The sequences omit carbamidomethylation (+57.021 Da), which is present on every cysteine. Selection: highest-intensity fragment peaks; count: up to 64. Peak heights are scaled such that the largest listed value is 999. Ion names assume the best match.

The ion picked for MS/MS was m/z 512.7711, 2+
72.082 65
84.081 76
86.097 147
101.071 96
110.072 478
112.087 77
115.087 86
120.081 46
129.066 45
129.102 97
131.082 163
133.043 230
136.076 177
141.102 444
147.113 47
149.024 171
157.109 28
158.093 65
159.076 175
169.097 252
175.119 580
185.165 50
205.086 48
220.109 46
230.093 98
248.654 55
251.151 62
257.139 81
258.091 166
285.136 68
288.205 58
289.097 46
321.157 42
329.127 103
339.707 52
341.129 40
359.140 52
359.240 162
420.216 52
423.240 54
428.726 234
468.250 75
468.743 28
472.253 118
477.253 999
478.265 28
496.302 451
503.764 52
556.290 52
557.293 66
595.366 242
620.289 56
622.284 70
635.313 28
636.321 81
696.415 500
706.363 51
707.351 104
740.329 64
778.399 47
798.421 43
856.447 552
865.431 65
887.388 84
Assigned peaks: 175.12 -> y1+ +R | 288.21 -> y2+ +L | 359.24 -> y3+ +A | 496.30 -> y4+ +H | 248.65 -> y4++ | 595.37 -> y5+ +V | 696.42 -> y6+ +T | 856.45 -> y7+ +C | 428.73 -> y7++ | 477.25 -> y8++ +P | 169.10 -> b2+ +AP | 329.13 -> b3+ +C | 157.11 -> y1-H2O+ | 158.09 -> y1-NH3+ | 339.71 -> y6-H2O++ | 420.22 -> y7-NH3++ | 468.25 -> y8-H2O++ | 468.74 -> y8-NH3++ | 141.10 -> a2+ | 503.76 -> parent-H2O++ | 258.09 -> internal PC | 341.13 -> internal PCT-H2O | 359.14 -> internal PCT | 72.08 -> immonium V | 86.10 -> immonium L/I | 110.07 -> immonium H | 112.09 -> immonium R-NH3 | 133.04 -> immonium C(cam)
Suggested sequence: APCTVHALR 0.99
Modifications: only the fixed ones; Precursor error: -0.7 ppm; Explained intensity: 70%; Cleavages seen: 8 of 8; Species: Frankia alni; Order not shown by the fragments: none

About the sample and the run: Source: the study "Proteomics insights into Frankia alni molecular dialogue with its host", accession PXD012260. The sample comes from Frankia alni ACN14a. Sample details: strain: ACN14a. Digestion was done with trypsin. MS instrument: Q Exactive.